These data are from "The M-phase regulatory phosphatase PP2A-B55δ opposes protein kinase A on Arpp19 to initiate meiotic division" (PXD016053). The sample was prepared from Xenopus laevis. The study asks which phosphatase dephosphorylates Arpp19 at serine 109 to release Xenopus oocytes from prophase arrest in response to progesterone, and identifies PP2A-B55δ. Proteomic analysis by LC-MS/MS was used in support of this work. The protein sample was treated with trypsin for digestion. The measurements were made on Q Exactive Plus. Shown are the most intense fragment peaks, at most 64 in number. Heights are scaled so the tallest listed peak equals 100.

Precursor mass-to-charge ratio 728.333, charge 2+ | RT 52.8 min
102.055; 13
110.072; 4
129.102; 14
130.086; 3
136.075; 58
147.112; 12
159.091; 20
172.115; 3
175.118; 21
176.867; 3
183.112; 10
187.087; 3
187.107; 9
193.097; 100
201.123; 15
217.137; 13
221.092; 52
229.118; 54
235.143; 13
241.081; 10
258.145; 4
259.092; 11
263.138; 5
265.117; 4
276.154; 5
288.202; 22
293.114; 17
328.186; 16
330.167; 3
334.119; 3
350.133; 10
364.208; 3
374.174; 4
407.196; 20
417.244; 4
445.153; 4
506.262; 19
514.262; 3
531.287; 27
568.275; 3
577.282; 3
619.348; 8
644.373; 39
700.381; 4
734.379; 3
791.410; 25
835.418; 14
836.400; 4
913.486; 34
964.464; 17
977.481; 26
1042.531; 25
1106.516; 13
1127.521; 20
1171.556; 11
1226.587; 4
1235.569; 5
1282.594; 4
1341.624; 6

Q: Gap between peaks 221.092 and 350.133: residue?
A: gap=129.041; residue=glutamate (E); residue mass=129.043

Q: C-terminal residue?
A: That is arginine (R).

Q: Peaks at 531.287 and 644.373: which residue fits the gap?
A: The interval measures 113.086 and matches leucine or isoleucine (L/I), residue mass 113.084.

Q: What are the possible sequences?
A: GYEEWM[+15.9949]LNEIR
P(correct): 99%
Alternative assignments: none in contention

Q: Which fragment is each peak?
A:
ion	m/z
y1	175.118
y2	288.202
y3	417.244
y4	531.287
y5	644.373
y6	791.410
y7	977.481
y9	1235.569
b2	221.092
b3	350.133
y4-NH3	514.262
y7-CH4SO	913.486
y8-CH4SO	1042.531
a2	193.097
internal EE-H2O	241.081
internal EE	259.092
internal YE-CO	265.117
internal YE	293.114
internal WM[+15.9949]	334.119
imm. E	102.055
imm. Y	136.075
imm. W	159.091
Looks chimeric with: IDVYETDIVMEK (2+, m/z 727.86): y1 147.112, b2 229.118, y2 276.154, b3 328.186, y3 407.196, y4 506.262, y5 619.348, y7 835.418, y8 964.464, y9 1127.521, y10 1226.587, y11 1341.624